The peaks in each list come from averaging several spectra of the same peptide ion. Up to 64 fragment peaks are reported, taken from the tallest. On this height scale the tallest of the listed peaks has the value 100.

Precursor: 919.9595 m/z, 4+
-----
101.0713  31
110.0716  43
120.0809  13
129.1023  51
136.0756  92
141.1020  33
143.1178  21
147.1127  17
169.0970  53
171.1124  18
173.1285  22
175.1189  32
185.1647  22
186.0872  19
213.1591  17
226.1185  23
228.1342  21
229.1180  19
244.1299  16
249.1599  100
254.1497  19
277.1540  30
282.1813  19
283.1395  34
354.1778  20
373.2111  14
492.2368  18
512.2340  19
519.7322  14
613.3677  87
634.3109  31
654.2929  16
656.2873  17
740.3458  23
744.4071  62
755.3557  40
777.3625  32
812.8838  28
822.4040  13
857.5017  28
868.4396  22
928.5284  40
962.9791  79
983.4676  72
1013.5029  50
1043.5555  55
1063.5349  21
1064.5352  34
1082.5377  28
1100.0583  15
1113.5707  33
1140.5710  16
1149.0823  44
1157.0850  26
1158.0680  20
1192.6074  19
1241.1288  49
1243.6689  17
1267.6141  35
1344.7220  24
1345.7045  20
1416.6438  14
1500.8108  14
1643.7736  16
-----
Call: N[+0.9840]EGVFTAAKLYPAN[+0.9840]ATTNSSHGVTSIDAIMPVLER
How sure: more likely than not, 70%
Alternative assignments: NEGVFTAAKLYPAN[+0.9840]ATTN[+0.9840]SSHGVTSIDAIMPVLER, less likely, 15%
Localization is not certain.
Protein match: Dihydroorotase (pyrC, P05020)
Taxon: Escherichia coli
Labelled peaks for the leading candidate:
110.07 → immonium H
120.08 → immonium F
136.08 → immonium Y
175.12 → y(1)
226.12 → internal-TAA-H2O
244.13 → internal-TAA
613.37 → y(5)
744.41 → y(6)
928.53 → y(8)
1043.56 → y(9)
1064.54 → y(20)^2
1100.06 → y(21)^2
1243.67 → y(11)
1344.72 → y(12)
1345.70 → y(12) M+1
1500.81 → y(14)

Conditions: The sample was prepared from Escherichia coli. The fragments were produced by HCD.